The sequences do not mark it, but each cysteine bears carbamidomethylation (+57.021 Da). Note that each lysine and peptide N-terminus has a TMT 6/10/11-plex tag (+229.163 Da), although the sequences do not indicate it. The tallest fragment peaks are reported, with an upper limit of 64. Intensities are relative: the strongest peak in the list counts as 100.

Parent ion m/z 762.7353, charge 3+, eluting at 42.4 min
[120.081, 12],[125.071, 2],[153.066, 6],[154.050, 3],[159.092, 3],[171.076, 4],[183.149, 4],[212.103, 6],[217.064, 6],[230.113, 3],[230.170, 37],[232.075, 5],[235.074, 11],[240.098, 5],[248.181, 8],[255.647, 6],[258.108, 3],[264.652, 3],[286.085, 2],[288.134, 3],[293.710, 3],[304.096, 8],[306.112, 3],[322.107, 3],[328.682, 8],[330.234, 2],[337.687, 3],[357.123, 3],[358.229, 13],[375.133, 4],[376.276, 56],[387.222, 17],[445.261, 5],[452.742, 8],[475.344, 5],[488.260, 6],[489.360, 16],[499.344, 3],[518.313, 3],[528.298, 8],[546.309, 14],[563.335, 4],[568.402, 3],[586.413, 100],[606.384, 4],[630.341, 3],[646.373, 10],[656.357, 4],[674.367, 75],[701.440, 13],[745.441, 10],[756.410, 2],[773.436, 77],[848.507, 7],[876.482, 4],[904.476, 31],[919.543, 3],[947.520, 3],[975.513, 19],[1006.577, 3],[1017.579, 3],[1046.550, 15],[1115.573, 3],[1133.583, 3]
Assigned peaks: y1 at 376.276; y2 at 489.360; y3 at 586.413; y3^2 at 293.710; y4 at 701.440; y5 at 848.507; y6 at 919.543; y7 at 1006.577; b1 at 358.229; b2 at 445.261; b3 at 546.309; b4 at 674.367; b5 at 773.436; b6 at 904.476; b7 at 975.513; b8 at 1046.550; b9 at 1133.583; y3-H2O at 568.402; b3-H2O at 528.298; b5-NH3 at 756.410; b9-H2O at 1115.573; a1 at 330.234; a3 at 518.313; a4 at 646.373; a5 at 745.441; a6 at 876.482; a7 at 947.520; internal TQ-H2O at 212.103; internal SM[Oxidation]-H2O at 217.064; internal TQ at 230.113; internal SM[Oxidation] at 235.074; internal SM[Oxidation]S-H2O at 304.096; internal ASM[Oxidation] at 306.112; internal SM[Oxidation]S at 322.107; imm F at 120.081; cleaved tag at 230.170
Proposed sequence: QSTQVMAASM[Oxidation]SAFDPLK [very high]
Molecular formula: C93[13C]8H166N22[15N]2O31S2; Error: +1.7 ppm; Explained intensity: 82%; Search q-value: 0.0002; Protein: RCG52996, isoform CRA_a (Tfg, Q6AYR1); Species: Rattus norvegicus; Observed mass: 2285.184 Da

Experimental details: The biological source of the sample is Rattus norvegicus. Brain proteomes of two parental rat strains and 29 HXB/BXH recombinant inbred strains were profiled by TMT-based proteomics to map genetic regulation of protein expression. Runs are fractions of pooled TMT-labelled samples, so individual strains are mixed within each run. Recorded for this sample: material: whole brain. Digestion protease: trypsin. Fragmentation: HCD; instrument: Orbitrap Fusion.